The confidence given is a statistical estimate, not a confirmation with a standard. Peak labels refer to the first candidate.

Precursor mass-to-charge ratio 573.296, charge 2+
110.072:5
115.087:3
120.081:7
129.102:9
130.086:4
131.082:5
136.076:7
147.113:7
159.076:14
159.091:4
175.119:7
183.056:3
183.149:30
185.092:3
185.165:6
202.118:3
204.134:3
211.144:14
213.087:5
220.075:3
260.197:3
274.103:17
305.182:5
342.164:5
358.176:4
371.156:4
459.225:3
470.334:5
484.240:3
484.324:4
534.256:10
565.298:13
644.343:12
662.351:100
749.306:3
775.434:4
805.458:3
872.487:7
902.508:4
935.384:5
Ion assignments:
147.113  y1
204.134  y2
305.182  y3
565.298  y5
662.351  y6
775.434  y7
872.487  y8
159.076  b2
274.103  b3
371.156  b4
484.240  b5
129.102  y1-H2O
130.086  y1-NH3
644.343  y6-H2O
131.082  a2
183.149  internal PL-CO
185.092  internal DP-CO
211.144  internal PL
213.087  internal DP
358.176  internal PPY
459.225  internal PPYT
136.076  imm(Y)
Sequence: TGDPLPPYTGK (prob. 99%)
Elemental formula: C52H80N12O17 | Share of listed intensity explained: 77% | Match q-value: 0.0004 | Neutral mass: 1144.577 Da | Order taken from the database: T1-G2, P7-Y8

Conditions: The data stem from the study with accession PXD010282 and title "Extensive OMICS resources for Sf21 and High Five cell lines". The study covers Spodoptera frugiperda and Trichoplusia ni. Sample details: strain: Sf21; material: cells; extract: tryptic peptides, high pH reversed-phase prefractionated; method: MaxQuant Andromeda peak list, HCD FTMS. Protease: trypsin. Where isotope peaks gave a fragment's charge, it was converted to its singly charged m/z.